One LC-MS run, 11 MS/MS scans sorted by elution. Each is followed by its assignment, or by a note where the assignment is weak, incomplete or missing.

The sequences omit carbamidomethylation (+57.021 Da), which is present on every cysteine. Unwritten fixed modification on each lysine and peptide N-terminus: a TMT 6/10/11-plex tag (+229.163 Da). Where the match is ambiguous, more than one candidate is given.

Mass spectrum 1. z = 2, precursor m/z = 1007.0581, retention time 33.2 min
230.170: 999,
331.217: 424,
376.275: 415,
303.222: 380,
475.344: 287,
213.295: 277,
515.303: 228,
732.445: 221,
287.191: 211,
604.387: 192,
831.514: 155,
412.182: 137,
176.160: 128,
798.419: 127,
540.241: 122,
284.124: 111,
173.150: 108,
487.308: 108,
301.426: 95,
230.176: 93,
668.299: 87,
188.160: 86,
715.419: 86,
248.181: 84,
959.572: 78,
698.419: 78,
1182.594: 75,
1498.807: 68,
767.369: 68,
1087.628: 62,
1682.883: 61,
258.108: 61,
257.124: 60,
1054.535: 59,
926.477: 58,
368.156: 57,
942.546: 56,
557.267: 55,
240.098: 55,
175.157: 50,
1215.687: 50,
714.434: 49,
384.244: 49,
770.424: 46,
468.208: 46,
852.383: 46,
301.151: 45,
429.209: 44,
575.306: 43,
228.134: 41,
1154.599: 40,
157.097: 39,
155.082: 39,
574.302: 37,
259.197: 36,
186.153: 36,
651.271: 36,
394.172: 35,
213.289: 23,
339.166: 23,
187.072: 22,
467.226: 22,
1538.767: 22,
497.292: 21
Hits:
1. TPSPGEQQQVQEVK (prob. 99%)
Modifications: only the fixed ones | Order not fixed by the main ion series: P2-S3, P4-E6
Matched peaks: 376.275 is y1, 475.344 is y2, 604.387 is y3, 732.445 is y4, 831.514 is y5, 959.572 is y6, 1087.628 is y7, 1215.687 is y8, 1498.807 is y11, 1682.883 is y13, 331.217 is b1, 515.303 is b3, 798.419 is b6, 926.477 is b7, 1054.535 is b8, 1182.594 is b9, 1538.767 is b12, 714.434 is y4-H2O, 715.419 is y4-NH3, 942.546 is y6-NH3, 497.292 is b3-H2O, 303.222 is a1, 487.308 is a3, 770.424 is a6, 1154.599 is a9, 155.082 is int(PG), 187.072 is int(GE), 228.134 is int(QV), 240.098 is int(EQ-H2O), 257.124 is int(QQ), 258.108 is int(EQ), 284.124 is int(PGE), 339.166 is int(PSPG), 412.182 is int(PGEQ), 468.208 is int(PSPGE), 540.241 is int(PGEQQ), 668.299 is int(PGEQQQ), 230.170 is whole tag

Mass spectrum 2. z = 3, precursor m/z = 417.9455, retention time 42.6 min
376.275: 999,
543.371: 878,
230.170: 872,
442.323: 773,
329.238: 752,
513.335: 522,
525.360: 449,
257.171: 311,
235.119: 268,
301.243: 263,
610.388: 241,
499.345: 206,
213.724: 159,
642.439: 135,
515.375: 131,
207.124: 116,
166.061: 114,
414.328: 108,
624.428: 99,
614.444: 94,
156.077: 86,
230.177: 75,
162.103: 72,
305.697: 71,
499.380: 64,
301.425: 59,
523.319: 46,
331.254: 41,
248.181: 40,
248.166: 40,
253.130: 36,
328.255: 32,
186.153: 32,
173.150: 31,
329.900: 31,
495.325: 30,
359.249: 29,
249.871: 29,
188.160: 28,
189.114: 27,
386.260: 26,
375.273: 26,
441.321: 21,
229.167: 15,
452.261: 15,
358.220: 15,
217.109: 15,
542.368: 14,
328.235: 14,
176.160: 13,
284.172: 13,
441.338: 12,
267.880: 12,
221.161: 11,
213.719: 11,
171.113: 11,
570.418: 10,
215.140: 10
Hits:
1. VITVPHK (prob. 99%)
Modifications: only the fixed ones | Order not fixed by the main ion series: none
Matched peaks: 376.275 is y1, 513.335 is y2, 257.171 is y2 2+, 610.388 is y3, 305.697 is y3 2+, 329.238 is b1, 442.323 is b2, 543.371 is b3, 642.439 is b4, 359.249 is y1-NH3, 495.325 is y2-H2O, 525.360 is b3-H2O, 624.428 is b4-H2O, 301.243 is a1, 414.328 is a2, 515.375 is a3, 614.444 is a4, 207.124 is int(PH-CO), 215.140 is int(IT), 235.119 is int(PH), 230.170 is whole tag

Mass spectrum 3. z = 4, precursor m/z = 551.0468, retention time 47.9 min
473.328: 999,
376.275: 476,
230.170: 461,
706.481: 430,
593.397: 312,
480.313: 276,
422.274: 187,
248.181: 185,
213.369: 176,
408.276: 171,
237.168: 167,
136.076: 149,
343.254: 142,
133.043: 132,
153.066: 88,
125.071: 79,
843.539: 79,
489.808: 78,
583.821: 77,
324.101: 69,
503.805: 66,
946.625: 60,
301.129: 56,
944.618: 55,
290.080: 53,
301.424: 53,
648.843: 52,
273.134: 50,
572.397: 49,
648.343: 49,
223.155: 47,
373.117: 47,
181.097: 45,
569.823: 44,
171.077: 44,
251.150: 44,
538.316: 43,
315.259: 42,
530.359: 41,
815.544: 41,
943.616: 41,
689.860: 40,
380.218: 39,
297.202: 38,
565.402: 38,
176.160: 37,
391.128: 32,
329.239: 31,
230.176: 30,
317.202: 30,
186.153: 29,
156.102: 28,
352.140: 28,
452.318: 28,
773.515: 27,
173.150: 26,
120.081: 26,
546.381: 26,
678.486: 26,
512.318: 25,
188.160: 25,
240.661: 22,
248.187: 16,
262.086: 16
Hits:
1. LHLLHYCETCTAPK (prob. 99%)
Modifications: only the fixed ones | Order not fixed by the main ion series: T9-A12
Matched peaks: 376.275 is y1, 473.328 is y2, 237.168 is y2 2+, 343.254 is b1, 480.313 is b2, 240.661 is b2 2+, 593.397 is b3, 297.202 is b3 2+, 706.481 is b4, 843.539 is b5, 422.274 is b5 2+, 503.805 is b6 2+, 583.821 is b7 2+, 648.343 is b8 2+, 689.860 is b9-H2O 2+, 315.259 is a1, 452.318 is a2, 565.402 is a3, 678.486 is a4, 815.544 is a5, 223.155 is int(HL-CO), 251.150 is int(HL), 262.086 is int(TC), 273.134 is int(HY-CO), 290.080 is int(CE), 301.129 is int(HY), 324.101 is int(YC), 373.117 is int(CET-H2O), 391.128 is int(CET), 133.043 is immonium C(cam), 136.076 is immonium Y, 230.170 is whole tag, 648.843 is b8 2+ isotope

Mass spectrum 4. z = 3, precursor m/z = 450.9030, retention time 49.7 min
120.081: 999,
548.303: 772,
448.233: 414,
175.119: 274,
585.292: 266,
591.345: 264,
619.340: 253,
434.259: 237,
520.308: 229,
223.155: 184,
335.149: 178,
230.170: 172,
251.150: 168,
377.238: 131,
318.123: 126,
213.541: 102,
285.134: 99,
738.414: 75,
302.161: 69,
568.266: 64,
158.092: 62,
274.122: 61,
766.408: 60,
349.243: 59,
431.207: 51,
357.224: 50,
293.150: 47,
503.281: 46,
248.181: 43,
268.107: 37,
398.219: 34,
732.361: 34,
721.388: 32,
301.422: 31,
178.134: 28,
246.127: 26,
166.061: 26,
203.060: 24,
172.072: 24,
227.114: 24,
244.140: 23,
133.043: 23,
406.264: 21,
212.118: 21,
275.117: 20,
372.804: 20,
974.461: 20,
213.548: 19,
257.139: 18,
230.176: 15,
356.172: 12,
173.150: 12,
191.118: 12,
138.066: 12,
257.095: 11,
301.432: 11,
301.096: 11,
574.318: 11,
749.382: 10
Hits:
1. FGNAFHLCR (prob. 99%)
Modifications: only the fixed ones | Order not fixed by the main ion series: none
Matched peaks: 175.119 is y1, 335.149 is y2, 448.233 is y3, 585.292 is y4, 293.150 is y4 2+, 732.361 is y5, 974.461 is y8, 377.238 is b1, 434.259 is b2, 548.303 is b3, 619.340 is b4, 766.408 is b5, 158.092 is y1-NH3, 318.123 is y2-NH3, 431.207 is y3-NH3, 568.266 is y4-NH3, 749.382 is b5-NH3, 349.243 is a1, 406.264 is a2, 520.308 is a3, 591.345 is a4, 738.414 is a5, 172.072 is int(GN), 223.155 is int(HL-CO), 246.127 is int(LC-CO), 251.150 is int(HL), 257.139 is int(FH-CO), 274.122 is int(LC), 285.134 is int(FH), 356.172 is int(AFH), 398.219 is int(FHL), 120.081 is immonium F, 133.043 is immonium C(cam), 230.170 is whole tag

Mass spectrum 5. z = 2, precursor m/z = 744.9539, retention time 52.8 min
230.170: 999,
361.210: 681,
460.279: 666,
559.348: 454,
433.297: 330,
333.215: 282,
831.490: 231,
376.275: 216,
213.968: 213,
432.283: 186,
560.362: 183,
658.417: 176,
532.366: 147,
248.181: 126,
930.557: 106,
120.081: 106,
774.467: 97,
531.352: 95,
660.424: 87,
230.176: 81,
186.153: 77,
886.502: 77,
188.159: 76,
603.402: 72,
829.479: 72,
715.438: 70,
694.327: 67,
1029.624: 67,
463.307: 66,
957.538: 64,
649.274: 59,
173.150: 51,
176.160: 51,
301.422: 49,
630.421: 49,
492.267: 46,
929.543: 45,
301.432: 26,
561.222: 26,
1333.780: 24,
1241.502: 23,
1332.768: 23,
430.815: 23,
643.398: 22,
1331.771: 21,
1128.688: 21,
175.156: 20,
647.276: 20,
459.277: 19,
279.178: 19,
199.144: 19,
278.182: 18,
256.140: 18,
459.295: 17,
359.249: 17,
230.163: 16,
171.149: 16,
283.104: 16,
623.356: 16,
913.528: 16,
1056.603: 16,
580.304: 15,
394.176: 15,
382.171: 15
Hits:
1. MVVVGNGAVGK (prob. 99%)
Modifications: only the fixed ones | Order not fixed by the main ion series: none
Matched peaks: 376.275 is y1, 433.297 is y2, 532.366 is y3, 603.402 is y4, 660.424 is y5, 774.467 is y6, 831.490 is y7, 930.557 is y8, 1029.624 is y9, 1128.688 is y10, 361.210 is b1, 460.279 is b2, 559.348 is b3, 658.417 is b4, 715.438 is b5, 829.479 is b6, 886.502 is b7, 957.538 is b8, 1056.603 is b9, 359.249 is y1-NH3, 643.398 is y5-NH3, 913.528 is y8-NH3, 333.215 is a1, 432.283 is a2, 531.352 is a3, 630.421 is a4, 929.543 is a8, 171.149 is int(VV-CO), 199.144 is int(VV), 230.170 is whole tag

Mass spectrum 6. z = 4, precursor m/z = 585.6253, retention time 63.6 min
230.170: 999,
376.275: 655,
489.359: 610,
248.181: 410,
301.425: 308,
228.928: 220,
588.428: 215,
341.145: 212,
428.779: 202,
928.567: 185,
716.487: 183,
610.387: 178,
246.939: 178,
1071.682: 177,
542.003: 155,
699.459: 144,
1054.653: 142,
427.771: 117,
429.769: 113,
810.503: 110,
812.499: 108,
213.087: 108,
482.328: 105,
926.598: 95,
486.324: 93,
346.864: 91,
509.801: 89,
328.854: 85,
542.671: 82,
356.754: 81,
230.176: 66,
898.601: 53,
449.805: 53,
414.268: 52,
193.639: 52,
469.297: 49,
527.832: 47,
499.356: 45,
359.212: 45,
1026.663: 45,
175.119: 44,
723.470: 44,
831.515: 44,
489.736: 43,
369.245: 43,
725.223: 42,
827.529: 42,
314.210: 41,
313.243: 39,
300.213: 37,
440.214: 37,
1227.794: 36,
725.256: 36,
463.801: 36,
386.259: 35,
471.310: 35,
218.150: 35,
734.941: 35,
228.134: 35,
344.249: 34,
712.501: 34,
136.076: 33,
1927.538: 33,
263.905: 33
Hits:
1. RLQLSVQKPDQVIK (prob. 99%)
Modifications: only the fixed ones | Order not fixed by the main ion series: L4-S5
Matched peaks: 376.275 is y1, 489.359 is y2, 588.428 is y3, 716.487 is y4, 831.515 is y5, 928.567 is y6, 193.639 is b1 2+, 499.356 is b2, 314.210 is b3 2+, 827.529 is b5, 414.268 is b5 2+, 926.598 is b6, 463.801 is b6 2+, 1054.653 is b7, 527.832 is b7 2+, 471.310 is b8 3+, 812.499 is b10 2+, 542.003 is b10 3+, 699.459 is y4-NH3, 482.328 is b2-NH3, 610.387 is b3-NH3, 723.470 is b4-NH3, 810.503 is b5-NH3, 898.601 is a6, 1026.663 is a7, 213.087 is int(PD), 228.134 is int(VQ), 341.145 is int(PDQ), 440.214 is int(PDQV), 486.324 is int(QK), 230.170 is whole tag

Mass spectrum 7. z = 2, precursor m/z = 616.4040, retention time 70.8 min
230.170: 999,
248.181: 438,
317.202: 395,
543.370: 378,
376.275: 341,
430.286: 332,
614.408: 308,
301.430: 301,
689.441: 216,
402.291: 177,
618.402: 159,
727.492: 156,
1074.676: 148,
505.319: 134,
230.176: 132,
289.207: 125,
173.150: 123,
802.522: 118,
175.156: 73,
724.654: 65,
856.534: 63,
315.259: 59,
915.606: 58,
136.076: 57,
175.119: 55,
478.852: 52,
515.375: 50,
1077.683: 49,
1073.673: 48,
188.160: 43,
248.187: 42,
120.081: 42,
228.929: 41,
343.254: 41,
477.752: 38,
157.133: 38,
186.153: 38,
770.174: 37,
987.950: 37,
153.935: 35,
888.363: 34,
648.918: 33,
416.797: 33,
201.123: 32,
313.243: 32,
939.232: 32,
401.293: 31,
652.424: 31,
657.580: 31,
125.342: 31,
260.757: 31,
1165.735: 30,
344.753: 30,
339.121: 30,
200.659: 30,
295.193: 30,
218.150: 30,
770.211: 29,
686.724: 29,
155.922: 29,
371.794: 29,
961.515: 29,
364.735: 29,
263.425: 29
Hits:
1. SILALEK (prob. 80%)
2. SLLALEK (prob. 20%)
Matched peaks under the best match: 376.275 is y1, 505.319 is y2, 618.402 is y3, 689.441 is y4, 802.522 is y5, 915.606 is y6, 317.202 is b1, 430.286 is b2, 543.370 is b3, 614.408 is b4, 727.492 is b5, 856.534 is b6, 289.207 is a1, 402.291 is a2, 515.375 is a3, 230.170 is whole tag

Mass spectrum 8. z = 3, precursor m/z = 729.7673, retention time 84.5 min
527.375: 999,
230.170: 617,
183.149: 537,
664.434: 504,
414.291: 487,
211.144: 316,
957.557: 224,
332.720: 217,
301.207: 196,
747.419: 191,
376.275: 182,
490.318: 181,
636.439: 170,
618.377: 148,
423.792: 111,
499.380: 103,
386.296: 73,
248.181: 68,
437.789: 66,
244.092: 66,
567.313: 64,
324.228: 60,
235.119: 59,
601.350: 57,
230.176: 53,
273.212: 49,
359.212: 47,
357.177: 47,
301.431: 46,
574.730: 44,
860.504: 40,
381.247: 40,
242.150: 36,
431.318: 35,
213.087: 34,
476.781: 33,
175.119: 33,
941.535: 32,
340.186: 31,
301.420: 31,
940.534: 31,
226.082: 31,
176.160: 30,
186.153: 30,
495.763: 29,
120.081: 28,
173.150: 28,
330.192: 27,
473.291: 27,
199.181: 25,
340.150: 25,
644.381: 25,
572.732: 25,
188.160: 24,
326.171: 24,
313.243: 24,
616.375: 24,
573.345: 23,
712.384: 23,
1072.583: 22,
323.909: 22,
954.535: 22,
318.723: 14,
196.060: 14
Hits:
1. ALLHPLLQDPIEQNK (prob. 99%)
Modifications: only the fixed ones | Order not fixed by the main ion series: L7-Q8
Matched peaks: 376.275 is y1, 490.318 is y2, 618.377 is y3, 747.419 is y4, 860.504 is y5, 957.557 is y6, 1072.583 is y7, 301.207 is b1, 414.291 is b2, 527.375 is b3, 664.434 is b4, 332.720 is b4 2+, 381.247 is b5 2+, 437.789 is b6 2+, 473.291 is y2-NH3, 601.350 is y3-NH3, 940.534 is y6-NH3, 273.212 is a1, 386.296 is a2, 499.380 is a3, 636.439 is a4, 183.149 is int(PL-CO), 211.144 is int(PL), 213.087 is int(DP), 235.119 is int(HP), 242.150 is int(LQ), 244.092 is int(QD), 324.228 is int(PLL), 326.171 is int(DPI), 340.186 is int(PIE), 357.177 is int(LQD), 567.313 is int(PLLQD), 230.170 is whole tag, 941.535 is y6-NH3 isotope

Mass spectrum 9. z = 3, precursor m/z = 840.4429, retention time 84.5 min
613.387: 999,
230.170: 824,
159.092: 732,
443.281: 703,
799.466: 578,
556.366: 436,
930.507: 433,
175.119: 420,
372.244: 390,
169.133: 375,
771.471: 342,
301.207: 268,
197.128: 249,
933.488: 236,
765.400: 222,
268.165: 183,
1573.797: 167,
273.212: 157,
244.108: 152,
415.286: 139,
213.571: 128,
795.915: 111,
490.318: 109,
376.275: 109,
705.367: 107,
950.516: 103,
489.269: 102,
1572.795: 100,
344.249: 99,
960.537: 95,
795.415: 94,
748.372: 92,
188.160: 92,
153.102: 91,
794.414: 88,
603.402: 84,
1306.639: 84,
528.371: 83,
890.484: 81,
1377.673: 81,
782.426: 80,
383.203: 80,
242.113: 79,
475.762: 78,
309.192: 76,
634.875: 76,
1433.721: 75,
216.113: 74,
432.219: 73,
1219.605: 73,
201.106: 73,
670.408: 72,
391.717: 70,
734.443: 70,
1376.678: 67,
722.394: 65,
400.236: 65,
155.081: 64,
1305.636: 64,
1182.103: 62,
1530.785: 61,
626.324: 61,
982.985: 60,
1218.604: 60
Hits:
1. AAAIGWMPVASGPMPAPPRQER (prob. 99%)
Modifications: only the fixed ones | Order not fixed by the main ion series: P8-M14, P15-A16, P17-R19, Q20-E21
Matched peaks: 175.119 is y1, 432.219 is y3, 782.426 is y6, 391.717 is y6 2+, 950.516 is y8, 475.762 is y8 2+, 795.415 is y15 2+, 301.207 is b1, 372.244 is b2, 443.281 is b3, 556.366 is b4, 613.387 is b5, 799.466 is b6, 930.507 is b7, 765.400 is y6-NH3, 383.203 is y6-NH3 2+, 933.488 is y8-NH3, 1218.604 is y11-NH3, 1305.636 is y12-NH3, 1376.678 is y13-NH3, 1572.795 is y15-NH3, 273.212 is a1, 344.249 is a2, 415.286 is a3, 528.371 is a4, 771.471 is a6, 155.081 is int(GP), 169.133 is int(PV-CO), 197.128 is int(PV), 216.113 is int(GW-CO), 242.113 is int(SGP), 244.108 is int(GW), 268.165 is int(PVA), 159.092 is immonium W, 230.170 is whole tag, 795.915 is y15 2+ isotope, 1219.605 is y11-NH3 isotope, 1306.639 is y12-NH3 isotope, 1377.673 is y13-NH3 isotope, 1573.797 is y15-NH3 isotope

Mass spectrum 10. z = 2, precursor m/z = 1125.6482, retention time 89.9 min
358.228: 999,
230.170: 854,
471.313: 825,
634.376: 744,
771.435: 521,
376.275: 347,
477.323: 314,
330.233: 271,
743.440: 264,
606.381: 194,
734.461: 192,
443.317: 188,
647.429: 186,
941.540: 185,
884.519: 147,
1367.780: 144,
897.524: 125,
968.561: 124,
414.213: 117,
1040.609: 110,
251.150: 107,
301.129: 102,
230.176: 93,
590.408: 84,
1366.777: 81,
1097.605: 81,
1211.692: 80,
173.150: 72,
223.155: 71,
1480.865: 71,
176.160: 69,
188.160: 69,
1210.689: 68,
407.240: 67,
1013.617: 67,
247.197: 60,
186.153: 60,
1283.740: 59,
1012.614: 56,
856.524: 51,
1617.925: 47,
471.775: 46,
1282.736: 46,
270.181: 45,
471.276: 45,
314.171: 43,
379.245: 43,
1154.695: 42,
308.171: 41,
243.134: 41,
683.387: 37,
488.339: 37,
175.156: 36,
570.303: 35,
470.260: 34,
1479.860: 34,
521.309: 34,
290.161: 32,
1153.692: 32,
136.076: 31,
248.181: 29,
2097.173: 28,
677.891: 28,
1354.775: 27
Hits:
1. QLYHLGVIEAYSGLTK (prob. 99%)
Modifications: only the fixed ones | Order not fixed by the main ion series: none
Matched peaks: 376.275 is y1, 477.323 is y2, 590.408 is y3, 647.429 is y4, 734.461 is y5, 897.524 is y6, 968.561 is y7, 1097.605 is y8, 1210.689 is y9, 1366.777 is y11, 1479.860 is y12, 358.228 is b1, 471.313 is b2, 634.376 is b3, 771.435 is b4, 884.519 is b5, 941.540 is b6, 1040.609 is b7, 1153.692 is b8, 1282.736 is b9, 330.233 is a1, 443.317 is a2, 606.381 is a3, 743.440 is a4, 856.524 is a5, 1012.614 is a7, 223.155 is int(HL-CO), 243.134 is int(IE), 251.150 is int(HL), 270.181 is int(LGV), 301.129 is int(YH), 308.171 is int(HLG), 314.171 is int(IEA), 407.240 is int(HLGV), 414.213 is int(LYH), 136.076 is immonium Y, 230.170 is whole tag, 1013.617 is a7 isotope, 1154.695 is b8 isotope, 1211.692 is y9 isotope, 1283.740 is b9 isotope

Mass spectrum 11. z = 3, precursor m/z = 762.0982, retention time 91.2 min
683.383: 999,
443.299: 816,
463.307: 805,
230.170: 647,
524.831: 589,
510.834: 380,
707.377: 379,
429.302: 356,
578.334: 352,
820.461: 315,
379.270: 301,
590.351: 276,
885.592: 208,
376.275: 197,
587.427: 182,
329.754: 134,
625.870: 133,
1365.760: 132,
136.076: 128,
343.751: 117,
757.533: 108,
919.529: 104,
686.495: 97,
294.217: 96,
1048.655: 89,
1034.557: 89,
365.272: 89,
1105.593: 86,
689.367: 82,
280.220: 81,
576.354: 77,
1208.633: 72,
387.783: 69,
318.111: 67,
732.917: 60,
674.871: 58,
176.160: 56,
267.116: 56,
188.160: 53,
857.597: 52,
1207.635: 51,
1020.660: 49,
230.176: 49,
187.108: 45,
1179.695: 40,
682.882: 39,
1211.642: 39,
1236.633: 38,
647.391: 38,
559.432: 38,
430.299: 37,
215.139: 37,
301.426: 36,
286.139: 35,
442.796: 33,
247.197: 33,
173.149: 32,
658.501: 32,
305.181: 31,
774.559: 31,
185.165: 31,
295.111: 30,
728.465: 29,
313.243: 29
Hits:
1. KVAQYMADVLEDSK (prob. 99%)
Modifications: only the fixed ones | Order not fixed by the main ion series: none
Matched peaks: 376.275 is y1, 463.307 is y2, 578.334 is y3, 707.377 is y4, 820.461 is y5, 919.529 is y6, 1034.557 is y7, 1105.593 is y8, 1236.633 is y9, 587.427 is b1, 294.217 is b1 2+, 686.495 is b2, 343.751 is b2 2+, 757.533 is b3, 379.270 is b3 2+, 885.592 is b4, 443.299 is b4 2+, 1048.655 is b5, 524.831 is b5 2+, 1179.695 is b6, 590.351 is b6 2+, 625.870 is b7 2+, 1365.760 is b8, 683.383 is b8 2+, 732.917 is b9 2+, 689.367 is y4-H2O, 674.871 is b8-NH3 2+, 559.432 is a1, 658.501 is a2, 857.597 is a4, 1020.660 is a5, 267.116 is int(YM-CO), 286.139 is int(ADV), 295.111 is int(YM), 318.111 is int(MAD), 136.076 is immonium Y, 230.170 is whole tag

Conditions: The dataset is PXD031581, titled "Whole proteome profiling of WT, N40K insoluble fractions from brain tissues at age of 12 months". Species: Mus musculus. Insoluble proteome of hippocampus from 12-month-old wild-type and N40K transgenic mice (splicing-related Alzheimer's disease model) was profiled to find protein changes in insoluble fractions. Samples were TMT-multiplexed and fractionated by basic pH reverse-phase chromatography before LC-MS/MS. Hippocampus extracted with RIPA; insoluble pellet in 8 M urea/2% SDS, in-gel digestion, TMT labeling, basic pH RP-HPLC into 80 fractions, 2.5 h C18 nanoLC gradient, Q Exactive HF data-dependent MS/MS. Sample details: run type: fraction series; material: hippocampus; time: 12 months of age; extract: RIPA-insoluble fraction (8 M urea, 2% SDS); tmt mix: wild type and N40K transgenic; fraction: 28. Digestion of the proteins employed trypsin. The fragmentation method was HCD, and the measurements were made on Q Exactive HF.